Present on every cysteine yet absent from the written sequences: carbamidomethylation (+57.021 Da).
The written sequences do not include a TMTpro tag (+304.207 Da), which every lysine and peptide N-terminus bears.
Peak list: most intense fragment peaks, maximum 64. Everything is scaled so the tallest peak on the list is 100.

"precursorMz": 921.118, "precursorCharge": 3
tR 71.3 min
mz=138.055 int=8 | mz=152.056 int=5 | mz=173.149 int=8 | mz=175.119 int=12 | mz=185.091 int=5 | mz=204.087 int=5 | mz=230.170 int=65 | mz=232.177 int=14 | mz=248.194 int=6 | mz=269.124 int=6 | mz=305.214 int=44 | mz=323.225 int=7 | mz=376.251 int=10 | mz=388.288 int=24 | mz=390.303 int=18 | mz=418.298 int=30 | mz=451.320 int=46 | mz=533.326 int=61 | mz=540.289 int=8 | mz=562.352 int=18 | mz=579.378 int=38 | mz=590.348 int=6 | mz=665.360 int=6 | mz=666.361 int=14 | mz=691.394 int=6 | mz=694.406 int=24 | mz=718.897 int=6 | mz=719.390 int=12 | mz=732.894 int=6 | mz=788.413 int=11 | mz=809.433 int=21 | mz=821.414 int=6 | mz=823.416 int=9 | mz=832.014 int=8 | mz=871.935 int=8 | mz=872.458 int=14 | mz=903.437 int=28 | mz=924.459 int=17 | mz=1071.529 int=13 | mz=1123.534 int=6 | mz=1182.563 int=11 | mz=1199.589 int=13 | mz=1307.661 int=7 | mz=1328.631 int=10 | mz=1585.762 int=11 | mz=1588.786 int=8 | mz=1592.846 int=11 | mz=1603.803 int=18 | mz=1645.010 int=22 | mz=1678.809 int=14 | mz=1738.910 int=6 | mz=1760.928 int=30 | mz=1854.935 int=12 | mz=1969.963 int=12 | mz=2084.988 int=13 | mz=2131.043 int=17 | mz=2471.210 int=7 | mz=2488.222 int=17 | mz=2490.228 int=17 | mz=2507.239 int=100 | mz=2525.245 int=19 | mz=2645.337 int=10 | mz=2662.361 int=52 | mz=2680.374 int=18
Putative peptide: LDGES[+79.9663]DKEQFDDDQK - 0.99
PTMs: phosphorylation on S5 | Formula: C96[13C]21H185N22[15N]6O45P | Calculated mass: 2760.3313 Da | Protein match: Calmodulin-regulated spectrin-associated protein 2 (Camsap2, Q8C1B1) | Protein positions: 1116-1130
Fragment matches:
mz=138.055 int=8 ? | mz=152.056 int=5 ? | mz=173.149 int=8 ? | mz=175.119 int=12 ? | mz=185.091 int=5 ? | mz=204.087 int=5 ? | mz=230.170 int=65 ? | mz=232.177 int=14 ? | mz=248.194 int=6 ? | mz=269.124 int=6 ? | mz=305.214 int=44 intact tag | mz=323.225 int=7 ? | mz=376.251 int=10 ? | mz=388.288 int=24 ? | mz=390.303 int=18 a_1 | mz=418.298 int=30 b_1 | mz=451.320 int=46 y_1 | mz=533.326 int=61 b_2 | mz=540.289 int=8 ? | mz=562.352 int=18 a_3 | mz=579.378 int=38 y_2 | mz=590.348 int=6 b_3 | mz=665.360 int=6 ? | mz=666.361 int=14 ? | mz=691.394 int=6 a_4 | mz=694.406 int=24 y_3 | mz=718.897 int=6 ? | mz=719.390 int=12 b_4 | mz=732.894 int=6 b_8-H3PO4(2+) | mz=788.413 int=11 b_5-H3PO4 | mz=809.433 int=21 y_4 | mz=821.414 int=6 ? | mz=823.416 int=9 ? | mz=832.014 int=8 ? | mz=871.935 int=8 ? | mz=872.458 int=14 y_9-NH3(2+) | mz=903.437 int=28 b_6-H3PO4 | mz=924.459 int=17 y_5 | mz=1071.529 int=13 y_6 | mz=1123.534 int=6 y_14-H3PO4(2+) | mz=1182.563 int=11 y_7-NH3 | mz=1199.589 int=13 y_7 | mz=1307.661 int=7 ? | mz=1328.631 int=10 y_8 | mz=1585.762 int=11 ? | mz=1588.786 int=8 ? | mz=1592.846 int=11 b_9-H3PO4 | mz=1603.803 int=18 ? | mz=1645.010 int=22 ? | mz=1678.809 int=14 ? | mz=1738.910 int=6 ? | mz=1760.928 int=30 y_9 | mz=1854.935 int=12 b_11-H3PO4 | mz=1969.963 int=12 b_12-H3PO4 | mz=2084.988 int=13 b_13-H3PO4 | mz=2131.043 int=17 y_13-H3PO4 | mz=2471.210 int=7 ? | mz=2488.222 int=17 ? | mz=2490.228 int=17 ? | mz=2507.239 int=100 ? | mz=2525.245 int=19 ? | mz=2645.337 int=10 ? | mz=2662.361 int=52 ? | mz=2680.374 int=18 ?

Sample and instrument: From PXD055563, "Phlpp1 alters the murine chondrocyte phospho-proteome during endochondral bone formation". This one is from Mus musculus. The sample: material: chondrocytes; extract: phosphopeptide enriched (Fe-NTA); fraction: 12. The digestion used trypsin. Instrument used: Orbitrap Fusion Lumos.